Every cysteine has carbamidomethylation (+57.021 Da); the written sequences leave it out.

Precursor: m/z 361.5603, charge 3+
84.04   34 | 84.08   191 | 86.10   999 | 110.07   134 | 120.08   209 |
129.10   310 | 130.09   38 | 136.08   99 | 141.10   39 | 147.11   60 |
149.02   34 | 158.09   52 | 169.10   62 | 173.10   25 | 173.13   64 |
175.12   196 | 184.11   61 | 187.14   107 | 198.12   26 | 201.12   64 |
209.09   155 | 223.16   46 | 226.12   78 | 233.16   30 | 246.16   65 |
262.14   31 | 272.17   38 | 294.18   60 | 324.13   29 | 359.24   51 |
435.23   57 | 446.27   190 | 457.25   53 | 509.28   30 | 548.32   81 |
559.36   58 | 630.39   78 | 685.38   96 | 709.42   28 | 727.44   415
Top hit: INKPALSLAR [99%]
Modified residues: none; Calculated monoisotopic mass: 1081.6608 Da; Precursor mass error: -1.6 ppm; Bond coverage: 7 of 9; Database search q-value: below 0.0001; Order taken from the database: I1-K3
Identified fragments: 175.12 y1 +R | 246.16 y2 +A | 359.24 y3 +L | 446.27 y4 +S | 559.36 y5 +L | 630.39 y6 +A | 727.44 y7 +P | 158.09 y1-NH3 | 141.10 internal PA-CO | 169.10 internal PA | 173.13 internal LS-CO | 201.12 internal LS | 84.08 imm K-NH3 | 86.10 imm L/I

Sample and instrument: The specimen is from Schistosoma mansoni. Protease used: trypsin.